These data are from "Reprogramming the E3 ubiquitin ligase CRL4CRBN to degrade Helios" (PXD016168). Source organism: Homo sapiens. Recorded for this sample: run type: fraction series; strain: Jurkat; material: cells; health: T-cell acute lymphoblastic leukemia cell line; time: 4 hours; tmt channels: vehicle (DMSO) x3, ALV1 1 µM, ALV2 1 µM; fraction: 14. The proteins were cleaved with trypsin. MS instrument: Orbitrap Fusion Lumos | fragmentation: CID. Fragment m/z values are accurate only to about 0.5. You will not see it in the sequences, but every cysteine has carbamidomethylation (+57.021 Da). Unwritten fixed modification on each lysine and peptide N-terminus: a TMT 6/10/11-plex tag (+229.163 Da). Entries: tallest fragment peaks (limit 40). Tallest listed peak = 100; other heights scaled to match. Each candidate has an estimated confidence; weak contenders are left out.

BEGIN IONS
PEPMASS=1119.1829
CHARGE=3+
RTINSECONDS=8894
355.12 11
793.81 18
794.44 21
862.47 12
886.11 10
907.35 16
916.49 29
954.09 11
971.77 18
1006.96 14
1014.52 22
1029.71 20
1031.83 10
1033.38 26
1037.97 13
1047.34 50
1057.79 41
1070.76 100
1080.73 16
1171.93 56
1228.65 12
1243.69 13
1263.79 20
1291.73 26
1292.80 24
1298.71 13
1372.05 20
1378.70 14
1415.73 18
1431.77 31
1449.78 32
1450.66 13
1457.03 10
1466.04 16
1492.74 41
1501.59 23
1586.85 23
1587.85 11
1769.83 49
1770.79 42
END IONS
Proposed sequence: LAEEEDLFDSAHPEEGDLDLASESTAHAQ, 0.99
Mods: only the fixed ones | Formula: C139[13C]4H216N35[15N]O57 | Calculated mass: 3354.5215 Da | Mass error: +1.6 ppm | Explained intensity: 75% | Backbone bonds with an ion: 15 of 28 | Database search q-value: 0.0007 | Observed mass: 3354.527 Da | Cleavage: one end was not made by the enzyme | Residues the ladder does not order: L1-D6, F8-D9, P13-E14, G16-D17, L18-D19, L20-A21, S22-E23, S24-T25, H27-A28
Fragment annotation:
y3	355.12
y10	1014.52
y17	1769.83
y18²⁺	954.09
y20²⁺	1033.38
b6	916.49
b7	1029.71
b9	1291.73
b10	1378.70
b11	1449.78
b12	1586.85
b12²⁺	793.81
b14²⁺	907.35
b15²⁺	971.77
b17²⁺	1057.79
b19²⁺	1171.93
b21²⁺	1263.79
b23²⁺	1372.05
b25²⁺	1466.04
b26²⁺	1501.59
b28³⁺	1070.76
b11-H2O	1431.77
b25-H2O²⁺	1457.03
b9+i	1292.80
b11+i	1450.66
b12+i	1587.85
y17+i	1770.79